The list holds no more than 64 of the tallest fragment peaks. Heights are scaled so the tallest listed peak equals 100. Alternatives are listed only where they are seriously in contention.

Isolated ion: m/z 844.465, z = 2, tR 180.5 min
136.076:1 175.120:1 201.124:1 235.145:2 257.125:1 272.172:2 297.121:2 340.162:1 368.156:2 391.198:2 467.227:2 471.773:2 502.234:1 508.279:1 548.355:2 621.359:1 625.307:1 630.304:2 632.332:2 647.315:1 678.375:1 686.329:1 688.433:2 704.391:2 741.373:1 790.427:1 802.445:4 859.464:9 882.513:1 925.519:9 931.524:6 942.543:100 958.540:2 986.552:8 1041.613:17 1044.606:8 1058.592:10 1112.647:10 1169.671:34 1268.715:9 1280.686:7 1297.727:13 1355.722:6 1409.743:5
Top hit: YVQQGAVPPAEILFR
Posterior probability: 99%
Explained intensity: 68%
Backbone bonds with an ion: 7 of 14
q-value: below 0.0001
Protein: Putative SWI2/SNF2 Brahma (BN1205_011450, V4Z301)
Protein positions: 167-181
Order not shown by the fragments: Y1-Q3, P8-E11, I12-F14
Fragment ions:
y8	942.543
y11	1169.671
y9	1041.613
y12	1297.727
y10	1112.647
y8-NH3	925.519
y13-H2O^2+	704.391
y4	548.355
y8^2+	471.773
b3	391.198
a2	235.145
PPAEI internal	508.279
b6	647.315
y1	175.120
imm. Y	136.076
QQ internal	257.125
b4-NH3	502.234
PPAEIL internal	621.359

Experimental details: The study's record names Homo sapiens and Toxoplasma gondii RH. Conditions of this sample: strain: RH AP2XII-1 mAID / AP2XI-2 mAID; material: infected human foreskin fibroblast cells; genotype: AP2XII-1 and AP2XI-2 conditional double knockdown (auxin-inducible degron); treatment: indole-3-acetic acid (AP2 depletion); time: 48 h; medium: DMEM with 10% fetal bovine serum. Digestion enzyme: trypsin. Recorded on Q Exactive HF.